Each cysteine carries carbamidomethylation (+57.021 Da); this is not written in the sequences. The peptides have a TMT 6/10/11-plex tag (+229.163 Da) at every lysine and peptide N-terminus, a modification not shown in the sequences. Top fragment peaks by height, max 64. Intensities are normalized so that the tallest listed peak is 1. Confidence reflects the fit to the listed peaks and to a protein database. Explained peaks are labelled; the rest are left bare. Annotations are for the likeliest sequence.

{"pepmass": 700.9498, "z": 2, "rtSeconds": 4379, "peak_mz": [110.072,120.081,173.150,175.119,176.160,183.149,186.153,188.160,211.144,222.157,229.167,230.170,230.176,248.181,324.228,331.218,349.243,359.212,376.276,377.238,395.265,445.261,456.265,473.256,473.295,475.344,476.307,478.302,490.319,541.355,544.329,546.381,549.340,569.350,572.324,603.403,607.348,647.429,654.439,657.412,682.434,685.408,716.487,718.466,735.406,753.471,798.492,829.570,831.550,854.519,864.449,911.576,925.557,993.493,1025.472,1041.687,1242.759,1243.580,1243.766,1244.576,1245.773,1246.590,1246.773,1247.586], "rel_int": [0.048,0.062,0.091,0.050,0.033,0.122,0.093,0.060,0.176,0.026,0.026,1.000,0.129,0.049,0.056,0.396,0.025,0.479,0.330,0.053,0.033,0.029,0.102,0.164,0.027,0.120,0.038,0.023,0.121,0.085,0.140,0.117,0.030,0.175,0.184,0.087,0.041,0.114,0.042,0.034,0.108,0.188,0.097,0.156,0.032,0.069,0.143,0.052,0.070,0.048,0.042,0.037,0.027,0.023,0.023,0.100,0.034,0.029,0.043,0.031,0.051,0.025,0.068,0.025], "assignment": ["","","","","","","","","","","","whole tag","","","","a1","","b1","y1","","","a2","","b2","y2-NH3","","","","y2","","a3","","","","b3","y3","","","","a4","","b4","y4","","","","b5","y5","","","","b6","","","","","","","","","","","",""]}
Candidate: ENVILINK
Probability: 99%
Lower-ranked matches: none close
Mods: only the fixed ones
Chemical formula: C58[13C]8H115N13[15N]2O17
Theoretical neutral mass: 1399.8804 Da
Matched intensity: 54%
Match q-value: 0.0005
Precursor neutral mass: 1399.885 Da
Probable second peptide in the scan: FVMQEEFSR [z=2] - y1 = 175.12; b2 = 476.31; b3 = 607.35; b4 = 735.41; b5 = 864.45; b6 = 993.49; y8 = 1025.47

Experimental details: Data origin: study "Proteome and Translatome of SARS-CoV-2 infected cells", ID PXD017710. The origin of the sample is Homo sapiens. Conditions of this sample: run type: fraction series; material: cells; fraction: 5. Protein cleavage by trypsin. Acquisition details: instrument Q Exactive HF, fragmentation HCD.